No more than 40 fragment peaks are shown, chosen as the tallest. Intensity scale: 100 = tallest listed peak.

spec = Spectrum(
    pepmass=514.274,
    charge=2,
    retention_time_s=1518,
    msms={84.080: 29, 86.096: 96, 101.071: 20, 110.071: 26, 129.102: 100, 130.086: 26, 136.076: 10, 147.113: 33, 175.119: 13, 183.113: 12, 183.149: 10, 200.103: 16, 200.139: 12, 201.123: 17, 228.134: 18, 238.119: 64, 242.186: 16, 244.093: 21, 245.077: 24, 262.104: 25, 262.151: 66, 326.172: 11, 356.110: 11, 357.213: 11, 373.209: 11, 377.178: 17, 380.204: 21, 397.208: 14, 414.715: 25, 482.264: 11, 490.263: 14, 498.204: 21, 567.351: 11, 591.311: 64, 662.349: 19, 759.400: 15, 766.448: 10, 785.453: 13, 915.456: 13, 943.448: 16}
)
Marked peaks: y2 +QD at 262.104, b2 +IK at 242.186, b3 +D at 357.213, b5 +PI at 567.351, b7 +AQ at 766.448, y2-H2O at 244.093, y2-NH3 at 245.077, int(DPI) at 326.172, int(DPIA) at 397.208, Imm-K-NH3 at 84.080, Imm-L/I at 86.096, Imm-Q at 101.071
ID: IKDPIAQQD
Estimated confidence: 0.98
Modified residues: none
Elemental formula: C44H74N12O16
Calculated mass: 1026.5346 Da
Backbone bonds with an ion: 4 of 8
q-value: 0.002
Neutral mass: 1026.533 Da
Peptide ends: one end was not made by the enzyme
Residues whose order the peaks leave open: I1-K2, P4-I5, A6-Q7, Q8-D9

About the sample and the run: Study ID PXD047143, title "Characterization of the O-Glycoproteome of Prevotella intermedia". Taxonomy: Prevotella intermedia ATCC 25611 = DSM 20706. Recorded for this sample: strain: ATCC 25611. Protein digestion was performed with trypsin. Spectrometer: Orbitrap Fusion Lumos.